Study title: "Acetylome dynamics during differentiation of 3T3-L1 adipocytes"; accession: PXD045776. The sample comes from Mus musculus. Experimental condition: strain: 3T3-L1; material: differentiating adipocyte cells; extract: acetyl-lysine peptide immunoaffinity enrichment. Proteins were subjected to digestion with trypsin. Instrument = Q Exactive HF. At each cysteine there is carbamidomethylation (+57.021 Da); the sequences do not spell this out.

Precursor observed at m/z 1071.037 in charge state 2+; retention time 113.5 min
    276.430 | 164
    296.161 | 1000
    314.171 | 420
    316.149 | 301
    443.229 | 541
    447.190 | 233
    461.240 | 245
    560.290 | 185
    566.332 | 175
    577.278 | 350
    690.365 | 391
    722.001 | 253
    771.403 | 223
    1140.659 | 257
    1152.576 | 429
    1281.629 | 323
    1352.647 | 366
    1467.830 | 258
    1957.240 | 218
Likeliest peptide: EK[Propionyl]FSQLAEAYEVLSDEVK (weak)
Fragment matches:
b2-H2O: 296.161
b2: 314.171
int LSD: 316.149
b3-H2O: 443.229
b3: 461.240
y5: 577.278
y6: 690.365
b6-H2O: 771.403
y10: 1152.576
y11: 1281.629
b11: 1352.647